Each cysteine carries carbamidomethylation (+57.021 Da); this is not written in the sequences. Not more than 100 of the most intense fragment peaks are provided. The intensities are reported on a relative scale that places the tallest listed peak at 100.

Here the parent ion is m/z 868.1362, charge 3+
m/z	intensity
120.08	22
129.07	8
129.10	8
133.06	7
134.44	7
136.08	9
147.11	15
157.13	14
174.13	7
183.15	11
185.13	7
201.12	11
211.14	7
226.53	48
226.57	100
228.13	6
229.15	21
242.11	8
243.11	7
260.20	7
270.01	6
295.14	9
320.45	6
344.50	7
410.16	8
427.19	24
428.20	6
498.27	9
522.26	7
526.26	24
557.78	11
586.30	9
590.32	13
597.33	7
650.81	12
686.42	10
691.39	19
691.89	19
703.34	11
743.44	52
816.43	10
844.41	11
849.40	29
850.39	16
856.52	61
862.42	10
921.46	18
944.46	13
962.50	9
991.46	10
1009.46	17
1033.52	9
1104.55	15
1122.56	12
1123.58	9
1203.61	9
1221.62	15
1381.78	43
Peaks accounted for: y1 +K = 147.11 | y2 +L = 260.20 | y7 = 686.42 | y8 +G = 743.44 | y9 +I = 856.52 | y15 = 1381.78 | y15++ = 691.39 | b2 +AL = 185.13 | b9 = 862.42 | b10 +M(+15.99) = 1009.46 | b11 +I = 1122.56 | b12 +V = 1221.62 | y1-H2O = 129.10 | b9-H2O = 844.41 | b10-H2O = 991.46 | b11-H2O = 1104.55 | b12-H2O = 1203.61 | a2 = 157.13 | int IGG = 228.13 | int PGS = 242.11 | int GGQ = 243.11 | int PGSAN = 427.19 | int PGSANV = 526.26 | Imm-F = 120.08
Best match: ALN(+0.98)GGFTTVM(+15.99)IVPGSANVIGGQGAILK
Reliability: 80%
Precursor neutral mass: 2601.387 Da

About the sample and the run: This one is from Fervidobacterium changbaicum. Sample details: strain: CBS-1; genome: CP026721. The enzyme used for digestion was trypsin. Recorded on Orbitrap Exploris 480.